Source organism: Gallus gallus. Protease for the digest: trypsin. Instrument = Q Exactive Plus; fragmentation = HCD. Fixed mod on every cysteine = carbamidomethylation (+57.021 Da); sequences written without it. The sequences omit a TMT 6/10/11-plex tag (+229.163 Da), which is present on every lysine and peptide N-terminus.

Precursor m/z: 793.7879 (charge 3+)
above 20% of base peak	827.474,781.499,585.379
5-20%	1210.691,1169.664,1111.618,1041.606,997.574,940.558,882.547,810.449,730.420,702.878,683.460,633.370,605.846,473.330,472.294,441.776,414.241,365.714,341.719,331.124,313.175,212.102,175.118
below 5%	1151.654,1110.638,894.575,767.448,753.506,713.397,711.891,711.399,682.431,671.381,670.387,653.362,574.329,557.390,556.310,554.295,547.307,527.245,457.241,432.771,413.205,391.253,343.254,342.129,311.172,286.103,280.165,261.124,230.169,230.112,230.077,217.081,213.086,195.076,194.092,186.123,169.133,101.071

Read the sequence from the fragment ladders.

The 3+ precursor ion, m/z 793.7879, has neutral mass 2378.342 Da.

y ladder, starting at 19.018 for water plus a proton, read from the C-terminus:
y1 175.118: +156.100 = R
y ion 633.370: +458.252 = a gap, not read here
y ion 730.420: +97.050 = P
y ion 827.474: +97.054 = P
y ion 940.558: +113.084 = L/I
y ion 1041.606: +101.048 = T
y ion 1169.664: +128.058 = Q
From the last y ion to the intact peptide (MH+): 1209.69 = a gap, not read here

b ions in order from the N-terminus, measured from a proton (1.007):
b1 343.254: +342.247 = L/I with the terminal +229.16
b2 472.294: +129.040 = E
b3 585.379: +113.085 = L/I
b4 682.431: +97.052 = P
b5 781.499: +99.068 = V
b6 882.547: +101.048 = T
b7 997.574: +115.027 = D
b8 1111.618: +114.044 = N
b9 1210.691: +99.073 = V

That gives LELPVTDNVQTLPP[458.252 Da]R; these steps do not settle the rest. Any L could be I.

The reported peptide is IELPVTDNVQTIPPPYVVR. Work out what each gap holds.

PYVV accounts for the 458.252 gap (calc. 458.253).
The whole peptide comes to 2378.341 Da, against 2378.342 measured.

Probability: 99%
Assignments: 101.071 Q immonium, 175.118 y1, 212.102 int(QT-H2O), 217.081 int(TD), 230.077 int(DN), 230.112 int(QT), 230.169 intact tag, 261.124 int(PY), 331.124 int(TDN), 343.254 b1, 365.714 y6^2+, 413.205 int(PVTD), 414.241 y7^2+, 457.241 int(PPYV), 472.294 b2, 527.245 int(PVTDN), 554.295 int(PPPYV), 556.310 int(PPYVV), 557.390 a3, 585.379 b3, 633.370 y5, 653.362 int(PPPYVV), 682.431 b4, 713.397 y6-NH3, 730.420 y6, 753.506 a5, 781.499 b5, 810.449 y7-NH3, 827.474 y7, 882.547 b6, 940.558 y8, 997.574 b7, 1041.606 y9, 1111.618 b8, 1151.654 y10-H2O, 1169.664 y10, 1210.691 b9